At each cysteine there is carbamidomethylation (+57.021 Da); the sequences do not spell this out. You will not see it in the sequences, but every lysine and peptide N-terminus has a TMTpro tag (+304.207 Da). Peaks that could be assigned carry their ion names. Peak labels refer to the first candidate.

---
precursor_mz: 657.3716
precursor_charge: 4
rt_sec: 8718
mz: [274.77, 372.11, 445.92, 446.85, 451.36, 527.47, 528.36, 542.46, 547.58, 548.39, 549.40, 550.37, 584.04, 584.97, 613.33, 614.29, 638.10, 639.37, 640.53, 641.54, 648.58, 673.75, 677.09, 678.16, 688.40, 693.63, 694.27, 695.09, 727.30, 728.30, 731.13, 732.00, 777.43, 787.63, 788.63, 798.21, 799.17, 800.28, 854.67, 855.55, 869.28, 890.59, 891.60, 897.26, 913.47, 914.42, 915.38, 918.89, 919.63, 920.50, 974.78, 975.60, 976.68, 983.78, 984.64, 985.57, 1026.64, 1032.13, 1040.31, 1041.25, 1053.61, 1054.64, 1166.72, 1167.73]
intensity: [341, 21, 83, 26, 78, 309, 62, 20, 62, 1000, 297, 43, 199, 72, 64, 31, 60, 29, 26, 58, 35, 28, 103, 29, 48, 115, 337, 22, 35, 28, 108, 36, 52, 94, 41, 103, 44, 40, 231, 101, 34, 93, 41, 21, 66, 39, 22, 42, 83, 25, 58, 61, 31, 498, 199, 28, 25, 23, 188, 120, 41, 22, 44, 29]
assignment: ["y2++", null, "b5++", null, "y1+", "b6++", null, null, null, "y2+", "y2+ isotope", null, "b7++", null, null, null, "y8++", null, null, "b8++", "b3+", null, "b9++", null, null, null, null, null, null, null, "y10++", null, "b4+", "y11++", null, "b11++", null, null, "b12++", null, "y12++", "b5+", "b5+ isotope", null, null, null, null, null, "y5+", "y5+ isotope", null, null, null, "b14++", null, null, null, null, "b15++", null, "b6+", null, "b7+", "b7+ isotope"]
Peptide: TLEELYLDANQIEELPK, 99%
Mods: only the fixed ones | Error: +6.6 ppm | Share of listed intensity explained: 67% | Backbone bonds with an ion: 12 of 16 | Neutral mass: 2625.457 Da | Stretches of unproven order: T1-E3, N10-Q11

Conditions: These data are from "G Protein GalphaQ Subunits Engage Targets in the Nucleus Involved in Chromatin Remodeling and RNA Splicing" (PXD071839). The sample is from Homo sapiens. Experimental condition: strain: HEK293A; material: cells; extract: streptavidin pulldown of biotinylated proteins; multiplexed conditions: Galphaq(Q209L)-TurboID, Galphaq(wild type)-TurboID, TurboID-CaaX control. Proteolysis was carried out with trypsin. Peptides were fragmented with CID and the spectra were recorded on Orbitrap Fusion. Fragment masses are of low resolution, good to about 0.5 m/z.